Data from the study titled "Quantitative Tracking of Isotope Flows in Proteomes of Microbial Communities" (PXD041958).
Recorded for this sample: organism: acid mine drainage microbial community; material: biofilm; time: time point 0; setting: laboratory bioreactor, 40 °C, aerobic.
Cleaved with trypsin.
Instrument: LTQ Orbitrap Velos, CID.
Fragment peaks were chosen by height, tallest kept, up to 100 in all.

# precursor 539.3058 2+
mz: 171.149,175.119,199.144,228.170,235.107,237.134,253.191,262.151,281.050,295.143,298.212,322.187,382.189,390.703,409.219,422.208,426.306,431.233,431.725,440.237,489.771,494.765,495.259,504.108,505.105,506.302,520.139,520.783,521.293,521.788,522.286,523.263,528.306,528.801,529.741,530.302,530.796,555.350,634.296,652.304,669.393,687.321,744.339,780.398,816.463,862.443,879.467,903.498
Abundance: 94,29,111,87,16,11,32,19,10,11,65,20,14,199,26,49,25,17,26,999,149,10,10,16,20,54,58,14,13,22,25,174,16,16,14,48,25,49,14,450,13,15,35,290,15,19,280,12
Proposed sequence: VVVKENFSR
Posterior probability: 99%
Calculated monoisotopic mass: 1076.5978 Da | Precursor mass error: -0.7 ppm | Cleavages seen: 8 of 8 | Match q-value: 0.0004 | Order not shown by the fragments: none
Assigned peaks: a2+ 171.149; y1+ 175.119; b2+ 199.144; internal-VK 228.170; internal-FS 235.107; y2+ 262.151; b3+ 298.212; y6-NH3++ 382.189; y6++ 390.703; y3+ 409.219; b4+ 426.306; y7-H2O++ 431.233; y7-NH3++ 431.725; y7++ 440.237; y8++ 489.771; y4+ 523.263; parent-H2O++ 530.302; parent-NH3++ 530.796; b5+ 555.350; y5-H2O+ 634.296; y5+ 652.304; b6+ 669.393; y6+ 780.398; b7+ 816.463; y7-NH3+ 862.443; y7+ 879.467; b8+ 903.498